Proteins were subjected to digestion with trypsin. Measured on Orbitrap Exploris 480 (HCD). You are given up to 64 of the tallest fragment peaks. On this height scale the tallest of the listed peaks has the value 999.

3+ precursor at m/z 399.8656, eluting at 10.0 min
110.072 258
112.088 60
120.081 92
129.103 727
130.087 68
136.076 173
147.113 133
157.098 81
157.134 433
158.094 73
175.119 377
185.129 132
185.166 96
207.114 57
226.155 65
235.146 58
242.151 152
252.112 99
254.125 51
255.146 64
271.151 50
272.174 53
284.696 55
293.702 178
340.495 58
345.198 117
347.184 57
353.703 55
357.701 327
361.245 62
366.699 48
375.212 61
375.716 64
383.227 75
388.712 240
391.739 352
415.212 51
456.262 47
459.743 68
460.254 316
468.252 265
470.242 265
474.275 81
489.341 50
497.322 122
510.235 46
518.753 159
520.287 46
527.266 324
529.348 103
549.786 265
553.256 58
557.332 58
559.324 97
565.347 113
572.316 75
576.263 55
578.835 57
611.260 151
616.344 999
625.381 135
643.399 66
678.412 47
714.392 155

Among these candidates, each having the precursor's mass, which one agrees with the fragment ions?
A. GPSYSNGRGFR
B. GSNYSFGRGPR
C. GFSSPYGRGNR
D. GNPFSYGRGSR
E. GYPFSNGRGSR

The answer is GSNYSFGRGPR, option B.

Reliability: very strong
Interpreted peaks: 112.088: R-NH3 immonium | 120.081: F immonium | 136.076: Y immonium | 158.094: y1-NH3 | 175.119: y1 | 255.146: y2-NH3 | 271.151: int(GRG) | 272.174: y2 | 345.198: y6^2 | 388.712: y7^2 | 470.242: y8^2 | 518.753: y9-NH3^2 | 527.266: y9^2
Probably mixed in: ALGVSTPR, charge 2, m/z 400.74; its peaks: 185.129: b2 | 242.151: b3 | 460.254: y4 | 559.324: y5 | 616.344: y6